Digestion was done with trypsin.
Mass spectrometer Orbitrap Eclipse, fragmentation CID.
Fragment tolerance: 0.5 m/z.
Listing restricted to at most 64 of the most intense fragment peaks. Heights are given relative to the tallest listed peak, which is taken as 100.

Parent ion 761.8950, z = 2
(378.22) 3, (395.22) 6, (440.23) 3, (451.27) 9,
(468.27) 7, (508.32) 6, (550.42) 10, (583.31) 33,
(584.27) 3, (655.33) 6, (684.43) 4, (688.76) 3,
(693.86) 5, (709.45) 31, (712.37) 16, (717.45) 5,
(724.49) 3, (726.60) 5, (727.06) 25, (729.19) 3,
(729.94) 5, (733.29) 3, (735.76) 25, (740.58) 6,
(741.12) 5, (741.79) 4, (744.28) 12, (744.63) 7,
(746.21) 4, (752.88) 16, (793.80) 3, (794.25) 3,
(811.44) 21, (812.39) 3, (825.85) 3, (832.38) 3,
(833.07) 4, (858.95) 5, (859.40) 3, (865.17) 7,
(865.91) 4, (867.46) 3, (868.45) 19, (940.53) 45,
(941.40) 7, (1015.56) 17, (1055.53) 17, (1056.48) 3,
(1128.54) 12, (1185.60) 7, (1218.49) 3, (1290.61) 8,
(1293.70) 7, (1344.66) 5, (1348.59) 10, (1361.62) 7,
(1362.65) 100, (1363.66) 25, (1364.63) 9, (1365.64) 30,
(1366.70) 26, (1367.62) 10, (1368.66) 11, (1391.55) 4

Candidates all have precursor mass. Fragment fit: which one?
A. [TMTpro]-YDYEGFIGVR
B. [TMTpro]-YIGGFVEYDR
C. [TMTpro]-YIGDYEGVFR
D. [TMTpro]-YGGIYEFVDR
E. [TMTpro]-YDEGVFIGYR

Candidate E.

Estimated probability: 0.99
Annotated peaks: y3-17 at 378.22, y3 at 395.22, a1 at 440.23, b1 at 468.27, y4 at 508.32, b2 at 583.31, b2 iso1 at 584.27, y5 at 655.33, a3 at 684.43, b3 at 712.37, parent-18^2+ at 752.88, y7 at 811.44, y7 iso1 at 812.39, b5 at 868.45, y8 at 940.53, y8 iso1 at 941.40, b6 at 1015.56, y9 at 1055.53, y9 iso1 at 1056.48, b7 at 1128.54, b8 at 1185.60, b9 at 1348.59